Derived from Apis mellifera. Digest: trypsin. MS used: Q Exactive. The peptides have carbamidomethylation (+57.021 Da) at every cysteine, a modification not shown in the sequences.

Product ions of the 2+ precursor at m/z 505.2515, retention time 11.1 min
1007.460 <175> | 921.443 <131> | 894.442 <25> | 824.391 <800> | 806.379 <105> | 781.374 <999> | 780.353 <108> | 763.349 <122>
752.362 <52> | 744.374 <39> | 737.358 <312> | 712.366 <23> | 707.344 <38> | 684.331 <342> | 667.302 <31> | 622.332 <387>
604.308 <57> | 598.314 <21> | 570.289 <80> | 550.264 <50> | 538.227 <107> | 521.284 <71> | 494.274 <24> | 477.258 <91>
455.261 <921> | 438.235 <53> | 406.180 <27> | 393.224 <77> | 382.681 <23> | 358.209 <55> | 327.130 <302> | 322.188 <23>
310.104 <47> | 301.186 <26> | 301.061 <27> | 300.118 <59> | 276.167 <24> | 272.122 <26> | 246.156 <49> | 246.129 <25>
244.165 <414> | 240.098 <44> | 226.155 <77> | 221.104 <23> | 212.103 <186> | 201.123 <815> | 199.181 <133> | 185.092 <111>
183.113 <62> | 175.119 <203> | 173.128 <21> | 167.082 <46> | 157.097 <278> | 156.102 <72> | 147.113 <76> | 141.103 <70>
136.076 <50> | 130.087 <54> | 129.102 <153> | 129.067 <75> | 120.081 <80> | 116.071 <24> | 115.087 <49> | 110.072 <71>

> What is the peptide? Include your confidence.
DIPNDPNPK (confidence 99%)

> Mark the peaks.
y1 (147.11), y2 (244.17), y3 (358.21), y4 (455.26), y5 (570.29), y6 (684.33), y1-H2O (129.10), y1-NH3 (130.09), y2-H2O (226.16), y4-NH3 (438.24), y6-NH3 (667.30), y7-NH3^2 (382.68), a2 (201.12), int(PN) (212.10), int(PND) (327.13), int(PNDPN) (538.23)

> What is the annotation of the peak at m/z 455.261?
The peak at m/z 455.261 is the ion y4, which here means the last 4 residues (PNPK), charge 1+.

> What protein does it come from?
glutamate dehydrogenase [NAD(P)(+)] (409253, A0A7M7ILW7), residues 50 to 58.